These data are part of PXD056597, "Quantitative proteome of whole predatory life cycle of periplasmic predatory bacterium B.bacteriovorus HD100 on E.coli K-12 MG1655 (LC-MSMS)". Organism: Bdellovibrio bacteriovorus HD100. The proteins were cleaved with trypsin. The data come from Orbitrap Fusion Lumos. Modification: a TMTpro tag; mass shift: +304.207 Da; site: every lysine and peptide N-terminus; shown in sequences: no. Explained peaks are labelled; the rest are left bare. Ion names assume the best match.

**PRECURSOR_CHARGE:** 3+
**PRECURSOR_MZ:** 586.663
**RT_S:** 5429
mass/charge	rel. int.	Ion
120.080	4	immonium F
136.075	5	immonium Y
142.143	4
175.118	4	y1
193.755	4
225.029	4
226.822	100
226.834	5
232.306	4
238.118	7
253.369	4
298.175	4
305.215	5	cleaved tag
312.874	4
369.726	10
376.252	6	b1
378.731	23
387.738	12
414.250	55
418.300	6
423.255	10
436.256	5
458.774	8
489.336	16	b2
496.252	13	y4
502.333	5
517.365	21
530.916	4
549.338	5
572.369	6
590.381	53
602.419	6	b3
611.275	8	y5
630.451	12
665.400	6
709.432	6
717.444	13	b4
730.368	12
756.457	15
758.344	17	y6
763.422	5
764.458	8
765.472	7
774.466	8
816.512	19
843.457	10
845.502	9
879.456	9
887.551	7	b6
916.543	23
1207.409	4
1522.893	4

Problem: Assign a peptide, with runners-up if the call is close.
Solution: ALIDLGLFDYSAR 95%

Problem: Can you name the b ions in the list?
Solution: b1, b2, b3, b4 and b6.